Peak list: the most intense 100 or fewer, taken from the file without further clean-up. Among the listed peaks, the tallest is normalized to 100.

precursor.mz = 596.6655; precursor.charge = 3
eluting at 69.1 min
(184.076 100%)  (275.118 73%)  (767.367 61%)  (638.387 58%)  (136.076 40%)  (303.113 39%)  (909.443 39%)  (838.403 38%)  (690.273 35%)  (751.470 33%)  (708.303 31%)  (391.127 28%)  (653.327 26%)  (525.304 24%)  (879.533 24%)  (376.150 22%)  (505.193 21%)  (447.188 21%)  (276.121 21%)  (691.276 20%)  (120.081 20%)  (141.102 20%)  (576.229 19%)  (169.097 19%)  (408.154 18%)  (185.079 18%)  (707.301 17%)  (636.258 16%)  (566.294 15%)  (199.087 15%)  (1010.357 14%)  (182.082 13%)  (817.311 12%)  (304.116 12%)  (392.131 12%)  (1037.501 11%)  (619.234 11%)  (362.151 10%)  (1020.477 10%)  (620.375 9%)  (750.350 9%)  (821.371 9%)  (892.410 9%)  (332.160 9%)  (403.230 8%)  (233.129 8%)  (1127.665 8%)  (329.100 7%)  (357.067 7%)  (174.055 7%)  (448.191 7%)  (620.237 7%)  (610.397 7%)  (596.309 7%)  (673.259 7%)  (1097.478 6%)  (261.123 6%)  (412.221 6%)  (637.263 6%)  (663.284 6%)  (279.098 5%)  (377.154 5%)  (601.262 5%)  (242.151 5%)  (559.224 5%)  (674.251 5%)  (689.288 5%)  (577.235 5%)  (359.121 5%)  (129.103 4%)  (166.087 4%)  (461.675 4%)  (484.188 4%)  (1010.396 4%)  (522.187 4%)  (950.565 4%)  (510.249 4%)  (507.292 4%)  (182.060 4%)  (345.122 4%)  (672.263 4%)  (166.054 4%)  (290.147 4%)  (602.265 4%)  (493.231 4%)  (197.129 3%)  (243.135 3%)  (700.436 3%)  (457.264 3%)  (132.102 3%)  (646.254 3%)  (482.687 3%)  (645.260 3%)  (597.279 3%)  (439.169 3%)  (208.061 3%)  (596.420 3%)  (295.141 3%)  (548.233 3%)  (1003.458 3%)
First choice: IPGGTVLLQAANSYLRD (confidence 99%)
PTMs: none
Monoisotopic mass: 1786.9577 Da
Precursor mass error: +9.5 ppm
Share of listed intensity explained: 34%
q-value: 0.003
Protein match: C-Maf-inducing protein (CMIP, Q8IY22)
Residues: 134-150
Protein's organism: Homo sapiens
Stretches of unproven order: I1-V6, R16-D17
Marked peaks:
- Y immonium, 136.076
- y2, 290.147
- y3, 403.230
- int PGGTV, 412.221
- b6-18, 507.292
- y9-18^2, 510.249
- b6, 525.304
- y4, 566.294
- a7, 610.397
- b7-18, 620.375
- b7, 638.387
- y5, 653.327
- y6-17, 750.350
- b8, 751.470
- y6, 767.367
- y7-17, 821.371
- y7, 838.403
- b9, 879.533
- y8-17, 892.410
- y8, 909.443
- b10, 950.565
- y9-17, 1020.477
- y9, 1037.501

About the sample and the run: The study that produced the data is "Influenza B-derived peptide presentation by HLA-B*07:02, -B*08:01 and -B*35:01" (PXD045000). The sample was prepared from Homo sapiens. Sample details: strain: C1R.B*35:01; material: B-lymphoblastoid cells; genotype: transfected with HLA-B*35:01; treatment: uninfected; extract: HLA class I peptides immunopurified with W6/32 antibody; fraction: pool 9. There was no protease digestion in this experiment. Tandem mass spectra were obtained on Q Exactive.